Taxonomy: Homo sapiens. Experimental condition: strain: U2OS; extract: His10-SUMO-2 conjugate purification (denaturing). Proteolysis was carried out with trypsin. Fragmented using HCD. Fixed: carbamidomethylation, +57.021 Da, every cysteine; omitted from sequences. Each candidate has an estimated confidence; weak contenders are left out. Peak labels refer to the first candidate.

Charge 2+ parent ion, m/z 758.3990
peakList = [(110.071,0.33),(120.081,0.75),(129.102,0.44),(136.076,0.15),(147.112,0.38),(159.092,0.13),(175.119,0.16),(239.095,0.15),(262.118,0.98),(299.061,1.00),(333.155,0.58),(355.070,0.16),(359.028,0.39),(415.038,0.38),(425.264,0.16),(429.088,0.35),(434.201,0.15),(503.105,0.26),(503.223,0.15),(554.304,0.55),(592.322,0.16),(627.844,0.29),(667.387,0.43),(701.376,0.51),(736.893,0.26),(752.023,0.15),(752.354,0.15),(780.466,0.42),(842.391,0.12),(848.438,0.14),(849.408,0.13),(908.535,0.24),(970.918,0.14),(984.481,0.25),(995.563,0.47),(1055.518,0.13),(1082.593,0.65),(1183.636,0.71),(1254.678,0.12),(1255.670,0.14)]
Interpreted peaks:
mz,ion
175.119,y1
425.264,y3
554.304,y4
667.387,y5
780.466,y6
908.535,y7
995.563,y8
1082.593,y9
1183.636,y10
592.322,y10 2+
1254.678,y11
627.844,y11 2+
701.376,y12 2+
262.118,b2
333.155,b3
434.201,b4
849.408,b8
503.223,b5-H2O
110.071,immonium H
120.081,immonium F
1255.670,y11 13C
Sequence: (carb)-AFATSSQLIEHIR
Probability: 99%
Other candidates: -
PTMs: carbamylation on the N-terminus | Share of listed intensity explained: 61% | Backbone bonds with an ion: 11 of 12 | Species: Homo sapiens | Precursor neutral mass: 1514.783 Da | Order not fixed by the main ion series: H11-I12